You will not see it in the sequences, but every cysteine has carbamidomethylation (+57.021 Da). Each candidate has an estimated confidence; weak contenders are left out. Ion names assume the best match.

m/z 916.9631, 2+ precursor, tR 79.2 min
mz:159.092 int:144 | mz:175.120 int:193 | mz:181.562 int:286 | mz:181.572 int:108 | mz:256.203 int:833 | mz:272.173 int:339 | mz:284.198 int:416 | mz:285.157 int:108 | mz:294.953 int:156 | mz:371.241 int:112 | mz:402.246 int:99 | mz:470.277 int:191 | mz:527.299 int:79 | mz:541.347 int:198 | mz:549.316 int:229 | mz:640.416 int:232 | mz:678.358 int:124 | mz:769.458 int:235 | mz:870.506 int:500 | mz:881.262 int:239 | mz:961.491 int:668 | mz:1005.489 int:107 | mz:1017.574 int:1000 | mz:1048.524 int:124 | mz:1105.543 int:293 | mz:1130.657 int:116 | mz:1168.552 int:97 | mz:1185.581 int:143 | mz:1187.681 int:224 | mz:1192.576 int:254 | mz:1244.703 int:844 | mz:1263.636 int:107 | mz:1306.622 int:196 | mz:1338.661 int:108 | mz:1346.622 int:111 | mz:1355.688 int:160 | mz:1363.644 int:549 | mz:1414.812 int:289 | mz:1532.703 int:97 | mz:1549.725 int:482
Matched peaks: 256.203 [a2]; 961.491 [y7]; 1363.644 [y12]; 1549.725 [y13]; 284.198 [b2]; 1105.543 [y9]; 1192.576 [y10]; 549.316 [y4]; 1306.622 [y11]; 175.120 [y1]; 470.277 [b3]; 159.092 [Imm-W]; 1048.524 [y8]; 678.358 [y5]; 1346.622 [y12-NH3]; 402.246 [y3]; 1532.703 [y13-NH3]; 527.299 [b4]
ID: K[+42.0106]LWGNSGSPWEFNLR
Posterior probability: 99%
Explained intensity: 47%
Neutral mass: 1831.912 Da
Order not fixed by the main ion series: K1-L2, P9-W10, N13-L14

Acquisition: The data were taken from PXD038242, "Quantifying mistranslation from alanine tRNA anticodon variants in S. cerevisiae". In terms of species, the sample is from Saccharomyces cerevisiae. Sample details: material: cells; medium: medium lacking leucine and uracil. Digestion protease: trypsin. MS instrument: Orbitrap Eclipse | fragmentation: HCD.